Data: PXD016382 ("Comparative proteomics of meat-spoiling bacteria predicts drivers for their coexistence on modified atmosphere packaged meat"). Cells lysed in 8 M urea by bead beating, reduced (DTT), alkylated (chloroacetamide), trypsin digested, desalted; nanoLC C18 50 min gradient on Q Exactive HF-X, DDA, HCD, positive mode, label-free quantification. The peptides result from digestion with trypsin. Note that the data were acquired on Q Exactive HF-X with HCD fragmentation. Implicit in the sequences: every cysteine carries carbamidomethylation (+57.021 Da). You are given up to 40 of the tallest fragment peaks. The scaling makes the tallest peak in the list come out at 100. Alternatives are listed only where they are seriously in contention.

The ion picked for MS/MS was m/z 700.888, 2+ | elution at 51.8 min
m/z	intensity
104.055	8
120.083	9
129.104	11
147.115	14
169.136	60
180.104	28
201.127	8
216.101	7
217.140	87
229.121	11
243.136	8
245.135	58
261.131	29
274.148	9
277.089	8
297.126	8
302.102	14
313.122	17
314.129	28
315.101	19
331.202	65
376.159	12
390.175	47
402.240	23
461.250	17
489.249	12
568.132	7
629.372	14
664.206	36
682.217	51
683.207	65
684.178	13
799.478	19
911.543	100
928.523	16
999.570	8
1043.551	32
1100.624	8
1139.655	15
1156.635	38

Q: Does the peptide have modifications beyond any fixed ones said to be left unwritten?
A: No, none.

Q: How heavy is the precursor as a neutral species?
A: Take the m/z, subtract 1.00728, multiply what remains by 2, and you get 1399.761 Da.

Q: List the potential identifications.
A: LMLDEGINLAPSK
ID confidence: 0.99

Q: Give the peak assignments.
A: 147.115 [y1]; 331.202 [y3]; 402.240 [y4]; 629.372 [y6]; 799.478 [y8]; 928.523 [y9]; 1043.551 [y10]; 1156.635 [y11]; 245.135 [b2]; 129.104 [y1-18]; 217.140 [a2]; 302.102 [internal DEG]; 104.055 [Imm-M]

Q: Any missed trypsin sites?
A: Missed cleavages: none.

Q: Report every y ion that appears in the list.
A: y1, y3, y4, y6, y8, y9, y10 and y11.

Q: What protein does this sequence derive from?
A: Glutamate-1-semialdehyde 2,1-aminomutase (hemL, A0AAW8R7Z1, Carnobacterium divergens), residues 388 to 400 (not unique: other genes encoding it, 1).

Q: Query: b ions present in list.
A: b2.